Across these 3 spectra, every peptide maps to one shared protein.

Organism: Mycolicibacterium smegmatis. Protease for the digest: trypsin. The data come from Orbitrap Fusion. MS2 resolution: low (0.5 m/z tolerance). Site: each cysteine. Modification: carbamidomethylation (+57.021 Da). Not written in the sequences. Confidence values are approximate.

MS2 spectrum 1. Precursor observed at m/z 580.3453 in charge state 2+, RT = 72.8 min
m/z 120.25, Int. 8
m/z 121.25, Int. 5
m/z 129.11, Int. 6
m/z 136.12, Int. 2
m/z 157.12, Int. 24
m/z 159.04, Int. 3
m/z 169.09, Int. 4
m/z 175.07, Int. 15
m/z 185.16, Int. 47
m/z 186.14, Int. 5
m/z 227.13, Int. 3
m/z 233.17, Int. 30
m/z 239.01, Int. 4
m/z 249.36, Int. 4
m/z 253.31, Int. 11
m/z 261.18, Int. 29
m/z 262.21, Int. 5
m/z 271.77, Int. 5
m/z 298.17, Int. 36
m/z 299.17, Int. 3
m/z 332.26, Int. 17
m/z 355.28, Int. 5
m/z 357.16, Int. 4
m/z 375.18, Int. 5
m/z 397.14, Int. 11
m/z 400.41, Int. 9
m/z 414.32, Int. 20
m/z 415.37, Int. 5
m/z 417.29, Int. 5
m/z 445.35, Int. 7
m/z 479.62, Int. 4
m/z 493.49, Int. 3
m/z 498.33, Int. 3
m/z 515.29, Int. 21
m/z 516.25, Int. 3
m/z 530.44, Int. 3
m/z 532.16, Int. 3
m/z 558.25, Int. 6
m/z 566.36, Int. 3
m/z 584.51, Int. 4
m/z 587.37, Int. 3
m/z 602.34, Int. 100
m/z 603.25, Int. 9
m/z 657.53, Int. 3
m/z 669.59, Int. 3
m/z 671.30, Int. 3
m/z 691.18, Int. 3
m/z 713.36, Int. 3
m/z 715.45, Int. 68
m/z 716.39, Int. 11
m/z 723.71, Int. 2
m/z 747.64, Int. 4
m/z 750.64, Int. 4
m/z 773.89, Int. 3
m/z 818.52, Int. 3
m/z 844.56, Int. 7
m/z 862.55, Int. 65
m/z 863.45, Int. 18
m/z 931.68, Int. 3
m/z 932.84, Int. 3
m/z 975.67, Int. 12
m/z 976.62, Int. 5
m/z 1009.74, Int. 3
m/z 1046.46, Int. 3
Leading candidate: LALFLSTPAAR, very strong
Assigned peaks:
m/z 120.25, Int. 8 <imm(F)>
m/z 121.25, Int. 5 <n/a>
m/z 129.11, Int. 6 <n/a>
m/z 136.12, Int. 2 <n/a>
m/z 157.12, Int. 24 <a2+ or y1-H2O+>
m/z 159.04, Int. 3 <n/a>
m/z 169.09, Int. 4 <n/a>
m/z 175.07, Int. 15 <y1+>
m/z 185.16, Int. 47 <b2+>
m/z 186.14, Int. 5 <n/a>
m/z 227.13, Int. 3 <n/a>
m/z 233.17, Int. 30 <n/a>
m/z 239.01, Int. 4 <n/a>
m/z 249.36, Int. 4 <n/a>
m/z 253.31, Int. 11 <n/a>
m/z 261.18, Int. 29 <n/a>
m/z 262.21, Int. 5 <n/a>
m/z 271.77, Int. 5 <n/a>
m/z 298.17, Int. 36 <b3+>
m/z 299.17, Int. 3 <n/a>
m/z 332.26, Int. 17 <n/a>
m/z 355.28, Int. 5 <n/a>
m/z 357.16, Int. 4 <n/a>
m/z 375.18, Int. 5 <n/a>
m/z 397.14, Int. 11 <n/a>
m/z 400.41, Int. 9 <n/a>
m/z 414.32, Int. 20 <y4+>
m/z 415.37, Int. 5 <y4+ isotope>
m/z 417.29, Int. 5 <a4+>
m/z 445.35, Int. 7 <b4+>
m/z 479.62, Int. 4 <n/a>
m/z 493.49, Int. 3 <n/a>
m/z 498.33, Int. 3 <y5-NH3+>
m/z 515.29, Int. 21 <y5+>
m/z 516.25, Int. 3 <y5+ isotope>
m/z 530.44, Int. 3 <a5+>
m/z 532.16, Int. 3 <n/a>
m/z 558.25, Int. 6 <b5+>
m/z 566.36, Int. 3 <n/a>
m/z 584.51, Int. 4 <n/a>
m/z 587.37, Int. 3 <n/a>
m/z 602.34, Int. 100 <y6+>
m/z 603.25, Int. 9 <y6+ isotope>
m/z 657.53, Int. 3 <n/a>
m/z 669.59, Int. 3 <n/a>
m/z 671.30, Int. 3 <n/a>
m/z 691.18, Int. 3 <n/a>
m/z 713.36, Int. 3 <n/a>
m/z 715.45, Int. 68 <y7+>
m/z 716.39, Int. 11 <y7+ isotope>
m/z 723.71, Int. 2 <n/a>
m/z 747.64, Int. 4 <n/a>
m/z 750.64, Int. 4 <n/a>
m/z 773.89, Int. 3 <n/a>
m/z 818.52, Int. 3 <n/a>
m/z 844.56, Int. 7 <y8-H2O+>
m/z 862.55, Int. 65 <y8+>
m/z 863.45, Int. 18 <y8+ isotope>
m/z 931.68, Int. 3 <n/a>
m/z 932.84, Int. 3 <n/a>
m/z 975.67, Int. 12 <y9+>
m/z 976.62, Int. 5 <y9+ isotope>
m/z 1009.74, Int. 3 <n/a>
m/z 1046.46, Int. 3 <n/a>

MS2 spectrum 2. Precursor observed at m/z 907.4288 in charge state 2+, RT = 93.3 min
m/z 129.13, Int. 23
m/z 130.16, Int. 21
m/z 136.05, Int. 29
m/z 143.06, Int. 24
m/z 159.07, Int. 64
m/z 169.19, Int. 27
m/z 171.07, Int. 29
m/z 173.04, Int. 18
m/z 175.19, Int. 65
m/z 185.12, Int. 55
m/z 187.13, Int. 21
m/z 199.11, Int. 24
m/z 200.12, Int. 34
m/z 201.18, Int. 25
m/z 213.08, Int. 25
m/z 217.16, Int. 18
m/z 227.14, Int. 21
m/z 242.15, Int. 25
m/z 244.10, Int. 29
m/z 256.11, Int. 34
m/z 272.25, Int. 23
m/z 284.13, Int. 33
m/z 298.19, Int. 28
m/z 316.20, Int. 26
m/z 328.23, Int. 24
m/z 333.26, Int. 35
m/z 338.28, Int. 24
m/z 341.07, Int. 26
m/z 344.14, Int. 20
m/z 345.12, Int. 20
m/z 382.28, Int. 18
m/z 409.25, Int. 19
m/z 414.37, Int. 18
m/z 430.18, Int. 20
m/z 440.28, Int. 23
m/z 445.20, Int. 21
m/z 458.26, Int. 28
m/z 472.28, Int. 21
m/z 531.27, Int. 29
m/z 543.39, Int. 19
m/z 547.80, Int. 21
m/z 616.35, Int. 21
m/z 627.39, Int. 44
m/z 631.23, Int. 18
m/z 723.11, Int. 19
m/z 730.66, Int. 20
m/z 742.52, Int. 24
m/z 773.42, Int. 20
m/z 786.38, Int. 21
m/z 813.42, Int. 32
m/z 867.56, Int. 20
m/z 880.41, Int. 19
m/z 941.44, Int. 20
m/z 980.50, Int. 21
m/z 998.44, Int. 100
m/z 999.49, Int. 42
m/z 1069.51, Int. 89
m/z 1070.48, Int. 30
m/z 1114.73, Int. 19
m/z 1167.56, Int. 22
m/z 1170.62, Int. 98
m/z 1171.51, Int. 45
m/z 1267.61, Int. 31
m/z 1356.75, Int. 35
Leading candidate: AALSDWTAGQADFFGTR, very strong
Assigned peaks:
m/z 129.13, Int. 23 <n/a>
m/z 130.16, Int. 21 <n/a>
m/z 136.05, Int. 29 <n/a>
m/z 143.06, Int. 24 <b2+>
m/z 159.07, Int. 64 <imm(W)>
m/z 169.19, Int. 27 <n/a>
m/z 171.07, Int. 29 <n/a>
m/z 173.04, Int. 18 <n/a>
m/z 175.19, Int. 65 <y1+>
m/z 185.12, Int. 55 <n/a>
m/z 187.13, Int. 21 <n/a>
m/z 199.11, Int. 24 <n/a>
m/z 200.12, Int. 34 <n/a>
m/z 201.18, Int. 25 <n/a>
m/z 213.08, Int. 25 <n/a>
m/z 217.16, Int. 18 <n/a>
m/z 227.14, Int. 21 <n/a>
m/z 242.15, Int. 25 <n/a>
m/z 244.10, Int. 29 <n/a>
m/z 256.11, Int. 34 <b3+>
m/z 272.25, Int. 23 <n/a>
m/z 284.13, Int. 33 <n/a>
m/z 298.19, Int. 28 <n/a>
m/z 316.20, Int. 26 <y3-NH3+>
m/z 328.23, Int. 24 <n/a>
m/z 333.26, Int. 35 <y3+>
m/z 338.28, Int. 24 <n/a>
m/z 341.07, Int. 26 <n/a>
m/z 344.14, Int. 20 <n/a>
m/z 345.12, Int. 20 <n/a>
m/z 382.28, Int. 18 <n/a>
m/z 409.25, Int. 19 <n/a>
m/z 414.37, Int. 18 <n/a>
m/z 430.18, Int. 20 <a5+>
m/z 440.28, Int. 23 <b5-H2O+>
m/z 445.20, Int. 21 <n/a>
m/z 458.26, Int. 28 <b5+>
m/z 472.28, Int. 21 <n/a>
m/z 531.27, Int. 29 <n/a>
m/z 543.39, Int. 19 <n/a>
m/z 547.80, Int. 21 <n/a>
m/z 616.35, Int. 21 <a6+>
m/z 627.39, Int. 44 <y5+>
m/z 631.23, Int. 18 <n/a>
m/z 723.11, Int. 19 <n/a>
m/z 730.66, Int. 20 <n/a>
m/z 742.52, Int. 24 <y6+>
m/z 773.42, Int. 20 <n/a>
m/z 786.38, Int. 21 <n/a>
m/z 813.42, Int. 32 <y7+>
m/z 867.56, Int. 20 <n/a>
m/z 880.41, Int. 19 <n/a>
m/z 941.44, Int. 20 <y8+>
m/z 980.50, Int. 21 <y9-H2O+>
m/z 998.44, Int. 100 <y9+>
m/z 999.49, Int. 42 <y9+ isotope>
m/z 1069.51, Int. 89 <y10+>
m/z 1070.48, Int. 30 <y10+ isotope>
m/z 1114.73, Int. 19 <n/a>
m/z 1167.56, Int. 22 <n/a>
m/z 1170.62, Int. 98 <y11+>
m/z 1171.51, Int. 45 <y11+ isotope>
m/z 1267.61, Int. 31 <n/a>
m/z 1356.75, Int. 35 <y12+>

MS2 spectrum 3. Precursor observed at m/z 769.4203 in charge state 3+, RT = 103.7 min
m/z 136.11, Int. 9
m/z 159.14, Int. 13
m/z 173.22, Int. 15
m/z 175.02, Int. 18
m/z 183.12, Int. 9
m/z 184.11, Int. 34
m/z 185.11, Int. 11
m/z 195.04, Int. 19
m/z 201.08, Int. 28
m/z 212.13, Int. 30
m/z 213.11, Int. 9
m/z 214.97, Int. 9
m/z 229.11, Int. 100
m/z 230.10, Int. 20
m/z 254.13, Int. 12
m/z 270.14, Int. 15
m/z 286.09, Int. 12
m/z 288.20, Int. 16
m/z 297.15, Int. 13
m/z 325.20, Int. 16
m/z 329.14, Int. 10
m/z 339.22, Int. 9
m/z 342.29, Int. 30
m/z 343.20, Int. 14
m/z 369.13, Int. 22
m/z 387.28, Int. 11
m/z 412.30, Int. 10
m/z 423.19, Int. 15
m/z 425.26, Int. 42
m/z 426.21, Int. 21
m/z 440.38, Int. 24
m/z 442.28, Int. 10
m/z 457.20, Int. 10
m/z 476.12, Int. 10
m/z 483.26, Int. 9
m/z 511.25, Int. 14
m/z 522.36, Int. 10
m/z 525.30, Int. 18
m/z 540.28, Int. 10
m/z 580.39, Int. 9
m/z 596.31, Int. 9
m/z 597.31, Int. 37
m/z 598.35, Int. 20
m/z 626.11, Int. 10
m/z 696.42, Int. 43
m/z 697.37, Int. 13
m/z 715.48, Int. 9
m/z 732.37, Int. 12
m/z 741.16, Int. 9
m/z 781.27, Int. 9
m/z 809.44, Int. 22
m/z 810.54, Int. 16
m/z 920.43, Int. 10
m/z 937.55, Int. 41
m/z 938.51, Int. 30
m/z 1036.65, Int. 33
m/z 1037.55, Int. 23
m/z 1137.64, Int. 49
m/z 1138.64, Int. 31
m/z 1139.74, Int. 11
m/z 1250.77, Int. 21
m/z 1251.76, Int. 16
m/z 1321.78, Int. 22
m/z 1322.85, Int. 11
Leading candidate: NNLDATVVSAALTVQIVGDHLR, very strong
Assigned peaks:
m/z 136.11, Int. 9 <n/a>
m/z 159.14, Int. 13 <n/a>
m/z 173.22, Int. 15 <n/a>
m/z 175.02, Int. 18 <y1+>
m/z 183.12, Int. 9 <n/a>
m/z 184.11, Int. 34 <n/a>
m/z 185.11, Int. 11 <n/a>
m/z 195.04, Int. 19 <n/a>
m/z 201.08, Int. 28 <a2+>
m/z 212.13, Int. 30 <n/a>
m/z 213.11, Int. 9 <n/a>
m/z 214.97, Int. 9 <n/a>
m/z 229.11, Int. 100 <b2+>
m/z 230.10, Int. 20 <n/a>
m/z 254.13, Int. 12 <n/a>
m/z 270.14, Int. 15 <n/a>
m/z 286.09, Int. 12 <n/a>
m/z 288.20, Int. 16 <y2+>
m/z 297.15, Int. 13 <n/a>
m/z 325.20, Int. 16 <b3-NH3+>
m/z 329.14, Int. 10 <n/a>
m/z 339.22, Int. 9 <n/a>
m/z 342.29, Int. 30 <b3+>
m/z 343.20, Int. 14 <n/a>
m/z 369.13, Int. 22 <n/a>
m/z 387.28, Int. 11 <n/a>
m/z 412.30, Int. 10 <n/a>
m/z 423.19, Int. 15 <n/a>
m/z 425.26, Int. 42 <y3+>
m/z 426.21, Int. 21 <n/a>
m/z 440.38, Int. 24 <n/a>
m/z 442.28, Int. 10 <n/a>
m/z 457.20, Int. 10 <b4+>
m/z 476.12, Int. 10 <n/a>
m/z 483.26, Int. 9 <n/a>
m/z 511.25, Int. 14 <b5-NH3+>
m/z 522.36, Int. 10 <n/a>
m/z 525.30, Int. 18 <n/a>
m/z 540.28, Int. 10 <y4+>
m/z 580.39, Int. 9 <n/a>
m/z 596.31, Int. 9 <n/a>
m/z 597.31, Int. 37 <y5+>
m/z 598.35, Int. 20 <n/a>
m/z 626.11, Int. 10 <y11++>
m/z 696.42, Int. 43 <y6+>
m/z 697.37, Int. 13 <y6+ isotope>
m/z 715.48, Int. 9 <n/a>
m/z 732.37, Int. 12 <n/a>
m/z 741.16, Int. 9 <n/a>
m/z 781.27, Int. 9 <n/a>
m/z 809.44, Int. 22 <y7+>
m/z 810.54, Int. 16 <n/a>
m/z 920.43, Int. 10 <n/a>
m/z 937.55, Int. 41 <y8+>
m/z 938.51, Int. 30 <y8+ isotope>
m/z 1036.65, Int. 33 <y9+>
m/z 1037.55, Int. 23 <y9+ isotope>
m/z 1137.64, Int. 49 <y10+>
m/z 1138.64, Int. 31 <y10+ isotope>
m/z 1139.74, Int. 11 <n/a>
m/z 1250.77, Int. 21 <y11+>
m/z 1251.76, Int. 16 <y11+ isotope>
m/z 1321.78, Int. 22 <y12+>
m/z 1322.85, Int. 11 <y12+ isotope>

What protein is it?
Short chain dehydrogenase (MSMEG_3619, A0QYD4).

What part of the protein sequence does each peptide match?
NNLDATVVSAALTVQIVGDHLR (101-122), AALSDWTAGQADFFGTR (146-162), LALFLSTPAAR (196-206).

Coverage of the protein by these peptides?
22% of the protein: 50 of 223 residues.